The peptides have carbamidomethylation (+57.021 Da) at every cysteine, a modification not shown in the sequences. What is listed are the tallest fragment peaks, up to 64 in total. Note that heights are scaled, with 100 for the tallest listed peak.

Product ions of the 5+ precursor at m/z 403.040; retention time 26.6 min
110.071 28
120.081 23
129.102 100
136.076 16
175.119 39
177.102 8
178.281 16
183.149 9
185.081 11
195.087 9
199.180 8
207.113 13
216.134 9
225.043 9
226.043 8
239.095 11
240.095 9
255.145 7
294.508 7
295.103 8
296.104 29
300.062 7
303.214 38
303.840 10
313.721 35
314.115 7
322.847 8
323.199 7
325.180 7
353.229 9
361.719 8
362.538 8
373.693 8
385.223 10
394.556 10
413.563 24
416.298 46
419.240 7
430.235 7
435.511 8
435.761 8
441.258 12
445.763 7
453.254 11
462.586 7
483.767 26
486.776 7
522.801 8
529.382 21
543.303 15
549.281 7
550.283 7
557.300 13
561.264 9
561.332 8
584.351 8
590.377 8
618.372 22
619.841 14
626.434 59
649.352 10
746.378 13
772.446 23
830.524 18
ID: GSKPVRPPAPGHGFPLIKR
Est. probability: 0.99
Elemental formula: C93H151N29O21 | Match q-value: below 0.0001
Peaks accounted for:
110.071 28 immonium H
120.081 23 immonium F
129.102 100 none
136.076 16 none
175.119 39 y1
177.102 8 none
178.281 16 none
183.149 9 none
185.081 11 none
195.087 9 internal GH
199.180 8 none
207.113 13 none
216.134 9 internal SK
225.043 9 none
226.043 8 none
239.095 11 none
240.095 9 none
255.145 7 b3-H2O
294.508 7 none
295.103 8 none
296.104 29 none
300.062 7 none
303.214 38 y2
303.840 10 none
313.721 35 y5++
314.115 7 none
322.847 8 none
323.199 7 y8+++
325.180 7 none
353.229 9 internal PVR
361.719 8 b7++
362.538 8 none
373.693 8 none
385.223 10 none
394.556 10 b12+++
413.563 24 b13+++
416.298 46 y3
419.240 7 none
430.235 7 none
435.511 8 none
435.761 8 none
441.258 12 none
445.763 7 b9++
453.254 11 none
462.586 7 b14+++
483.767 26 none
486.776 7 none
522.801 8 b11++
529.382 21 y4
543.303 15 none
549.281 7 none
550.283 7 none
557.300 13 none
561.264 9 none
561.332 8 y10++
584.351 8 none
590.377 8 none
618.372 22 internal PVRPPA
619.841 14 b13++
626.434 59 y5
649.352 10 none
746.378 13 none
772.446 23 none
830.524 18 y7

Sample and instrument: In terms of species, the sample is from Homo sapiens. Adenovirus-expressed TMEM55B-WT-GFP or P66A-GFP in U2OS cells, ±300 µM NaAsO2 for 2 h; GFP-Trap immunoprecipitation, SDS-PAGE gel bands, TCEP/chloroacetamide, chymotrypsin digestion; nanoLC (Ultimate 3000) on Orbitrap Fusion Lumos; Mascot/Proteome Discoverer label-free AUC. Recorded for this sample: strain: U2OS; material: cells; genotype: overexpression of TMEM55B-GFP; extract: GFP immunoprecipitation, gel bands. Acquisition: HCD on Orbitrap Fusion Lumos.